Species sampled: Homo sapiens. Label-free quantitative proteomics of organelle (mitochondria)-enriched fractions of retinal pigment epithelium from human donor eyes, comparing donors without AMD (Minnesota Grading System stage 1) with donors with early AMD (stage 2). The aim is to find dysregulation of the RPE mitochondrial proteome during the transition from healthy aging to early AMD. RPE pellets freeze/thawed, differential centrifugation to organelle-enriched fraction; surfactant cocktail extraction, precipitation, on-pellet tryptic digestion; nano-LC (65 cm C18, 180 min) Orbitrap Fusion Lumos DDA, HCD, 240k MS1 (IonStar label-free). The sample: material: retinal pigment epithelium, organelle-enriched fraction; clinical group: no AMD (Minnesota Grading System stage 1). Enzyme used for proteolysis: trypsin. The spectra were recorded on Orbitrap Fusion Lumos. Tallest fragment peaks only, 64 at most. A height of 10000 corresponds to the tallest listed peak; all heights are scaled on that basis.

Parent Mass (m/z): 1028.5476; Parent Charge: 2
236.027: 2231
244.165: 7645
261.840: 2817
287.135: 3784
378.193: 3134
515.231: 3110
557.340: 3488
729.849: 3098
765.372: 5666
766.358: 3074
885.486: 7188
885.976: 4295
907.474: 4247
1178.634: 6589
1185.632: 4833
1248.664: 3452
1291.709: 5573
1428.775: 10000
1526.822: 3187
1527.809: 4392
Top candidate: TGQPMIHIYLDKETGKPK (0.90)
Mods: none
Molecular formula: C92H150N24O27S
Calculated monoisotopic mass: 2055.0823 Da
Precursor mass error: -0.8 ppm
Intensity explained: 54%
Bond coverage: 6 of 17
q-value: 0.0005
Protein match: RNA-binding protein EWS (EWSR1, Q01844)
Residues: 393-410
Residues the ladder does not order: T1-Q3, P4-M5, Y9-K16, P17-K18
Annotated peaks: 1428.78 = y12+; 244.17 = y2+; 885.49 = y15++; 1178.63 = y10+; 765.37 = b7+; 1291.71 = y11+; 287.14 = b3+; 515.23 = b5+